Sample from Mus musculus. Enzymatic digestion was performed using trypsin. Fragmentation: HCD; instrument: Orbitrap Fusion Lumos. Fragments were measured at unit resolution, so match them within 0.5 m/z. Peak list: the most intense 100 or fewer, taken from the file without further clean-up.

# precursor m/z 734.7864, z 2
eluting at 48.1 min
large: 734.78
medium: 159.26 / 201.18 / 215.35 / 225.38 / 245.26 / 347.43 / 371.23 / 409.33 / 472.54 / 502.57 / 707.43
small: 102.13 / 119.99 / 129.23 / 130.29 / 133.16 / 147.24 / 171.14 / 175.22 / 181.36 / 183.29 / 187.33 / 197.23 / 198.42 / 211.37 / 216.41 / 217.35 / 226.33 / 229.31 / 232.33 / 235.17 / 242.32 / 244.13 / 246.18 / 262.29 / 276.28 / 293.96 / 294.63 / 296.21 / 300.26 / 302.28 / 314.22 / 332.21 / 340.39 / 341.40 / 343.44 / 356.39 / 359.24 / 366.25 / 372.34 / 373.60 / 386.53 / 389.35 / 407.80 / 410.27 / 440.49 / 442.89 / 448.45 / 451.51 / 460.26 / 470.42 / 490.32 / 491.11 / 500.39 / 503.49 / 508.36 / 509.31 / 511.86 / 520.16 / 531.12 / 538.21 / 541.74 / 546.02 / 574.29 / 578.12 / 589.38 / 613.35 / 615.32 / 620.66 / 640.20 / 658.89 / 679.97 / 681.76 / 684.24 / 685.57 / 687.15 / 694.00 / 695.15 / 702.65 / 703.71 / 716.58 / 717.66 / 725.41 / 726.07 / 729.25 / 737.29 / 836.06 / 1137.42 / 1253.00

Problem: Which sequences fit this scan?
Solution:
1. ESDWDESC(cam)LGDR 0.99

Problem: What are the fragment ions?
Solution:
175.22 y1+ +R
347.43 y3+ +GD
460.26 y4+ +L
620.66 y5+ +C(cam)
707.43 y6+ +S
1137.42 y9+ +WDE
332.21 b3+ +ESD
314.22 b3-H2O+
500.39 b4-H2O+
615.32 b5-H2O+
102.13 a1+
490.32 a4+
726.07 precursor-H2O++
159.26 Imm-W

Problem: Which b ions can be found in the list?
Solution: b3.

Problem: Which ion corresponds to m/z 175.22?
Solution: m/z 175.22 is due to y1+, that is, the last residue (R), charge 1+.

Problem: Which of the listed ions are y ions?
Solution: y1, y3, y4, y5, y6 and y9.

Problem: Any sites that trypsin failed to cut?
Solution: No site was missed.